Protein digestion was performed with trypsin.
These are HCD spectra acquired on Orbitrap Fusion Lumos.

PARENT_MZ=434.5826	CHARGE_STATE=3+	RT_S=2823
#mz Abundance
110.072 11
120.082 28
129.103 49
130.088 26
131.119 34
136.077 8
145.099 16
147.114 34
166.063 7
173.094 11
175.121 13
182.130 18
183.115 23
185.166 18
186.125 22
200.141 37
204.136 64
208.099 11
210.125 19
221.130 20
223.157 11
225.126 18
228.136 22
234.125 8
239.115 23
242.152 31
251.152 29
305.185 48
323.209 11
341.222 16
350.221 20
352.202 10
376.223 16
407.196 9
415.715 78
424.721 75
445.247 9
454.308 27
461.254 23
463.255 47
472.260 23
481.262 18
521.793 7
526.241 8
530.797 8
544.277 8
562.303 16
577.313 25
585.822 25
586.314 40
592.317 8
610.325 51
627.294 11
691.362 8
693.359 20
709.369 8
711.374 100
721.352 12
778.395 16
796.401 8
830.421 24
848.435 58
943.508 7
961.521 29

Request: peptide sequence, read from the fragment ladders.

The precursor ion (m/z 434.5826, charge 3+) has a neutral mass of 1300.726 Da.

y ions, from the C-terminus, starting at water plus a proton (19.018):
y1 147.114: +128.096 = K
y2 204.136: +57.022 = G
y3 305.185: +101.049 = T
y4 376.223: +71.038 = A
y5 463.255: +87.032 = S
y6 610.325: +147.070 = F
y7 711.374: +101.049 = T
y8 848.435: +137.061 = H
y9 961.521: +113.086 = L/I
Difference between MH+ and the last y ion: 340.21 = residues not identified by this step

b ladder from the N-terminus, baseline proton = 1.007:
b2 242.152: +241.145 = a gap that fits L/I + Q (order open)
b3 341.222: +99.070 = V
b4 454.308: +113.086 = L/I

The steps fix <gap 241.145>VLHTFSATGK, where a mass stands for residues that they leave open. L stands for leucine or isoleucine, which have the same mass.

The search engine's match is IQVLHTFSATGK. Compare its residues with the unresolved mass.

IQ weighs 241.143, for the gap of 241.145.
Calculated mass 1300.714 Da; observed 1300.726 Da.

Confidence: 99%
Assignments:
110.072: H immonium
120.082: F immonium
129.103: y1-H2O
130.088: y1-NH3
145.099: internal AT-CO
147.114: y1
173.094: internal AT
186.125: y2-H2O
200.141: internal QV-CO
204.136: y2
223.157: internal LH-CO
225.126: b2-NH3
228.136: internal QV
239.115: internal HT
242.152: b2
251.152: internal LH
305.185: y3
323.209: b3-H2O
341.222: b3
350.221: internal VLH
352.202: internal LHT
376.223: y4
407.196: internal TFSA
415.715: y8-H2O++
424.721: y8++
445.247: y5-H2O
454.308: b4
463.255: y5
472.260: y9-H2O++
481.262: y9++
521.793: y10-H2O++
530.797: y10++
585.822: y11-H2O++
586.314: y11-NH3++
592.317: y6-H2O
610.325: y6
693.359: y7-H2O
711.374: y7
830.421: y8-H2O
848.435: y8
943.508: y9-H2O
961.521: y9